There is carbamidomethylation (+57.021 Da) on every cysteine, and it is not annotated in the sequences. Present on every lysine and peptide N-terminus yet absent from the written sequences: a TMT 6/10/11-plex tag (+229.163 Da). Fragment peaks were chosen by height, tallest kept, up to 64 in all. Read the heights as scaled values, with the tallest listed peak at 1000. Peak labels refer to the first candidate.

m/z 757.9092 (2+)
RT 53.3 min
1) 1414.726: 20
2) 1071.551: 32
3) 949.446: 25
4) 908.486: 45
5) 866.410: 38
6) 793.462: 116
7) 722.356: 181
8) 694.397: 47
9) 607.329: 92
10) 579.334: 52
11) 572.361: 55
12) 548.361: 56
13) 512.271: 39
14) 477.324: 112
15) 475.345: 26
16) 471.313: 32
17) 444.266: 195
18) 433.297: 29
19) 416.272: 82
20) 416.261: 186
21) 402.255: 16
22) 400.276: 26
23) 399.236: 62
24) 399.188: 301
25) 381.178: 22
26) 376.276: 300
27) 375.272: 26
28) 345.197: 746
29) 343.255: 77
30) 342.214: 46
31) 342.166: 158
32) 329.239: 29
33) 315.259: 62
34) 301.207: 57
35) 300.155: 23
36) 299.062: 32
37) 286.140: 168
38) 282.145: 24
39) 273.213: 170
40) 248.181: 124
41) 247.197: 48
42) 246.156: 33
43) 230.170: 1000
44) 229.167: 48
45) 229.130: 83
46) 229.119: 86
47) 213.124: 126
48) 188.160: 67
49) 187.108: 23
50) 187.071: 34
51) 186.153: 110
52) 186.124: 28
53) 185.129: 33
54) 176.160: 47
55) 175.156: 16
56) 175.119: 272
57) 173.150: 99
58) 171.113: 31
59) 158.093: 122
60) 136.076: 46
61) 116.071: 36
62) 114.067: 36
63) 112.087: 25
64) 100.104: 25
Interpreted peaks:
136.076  immonium Y
230.170  whole tag
345.197  b1
376.276  y1
416.272  a2
444.266  b2
477.324  y2
548.361  y3
579.334  a3
607.329  b3
722.356  b4
793.462  y6
866.410  b6
908.486  y7
949.446  b7-H2O
1071.551  y8
Candidate: DVYDGSTATK
Estimated confidence: firm
Next best: none
PTMs: only the fixed ones | Molecular formula: C60[13C]8H109N13[15N]2O23 | Monoisotopic mass: 1513.8030 Da | Explained intensity: 49% | Backbone bonds with an ion: 8 of 9 | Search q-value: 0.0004 | Precursor neutral mass: 1513.804 Da | Stretches of unproven order: G5-S6

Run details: Species sampled: Emiliania huxleyi. Proteins were digested with trypsin. Acquired on Q Exactive HF with HCD.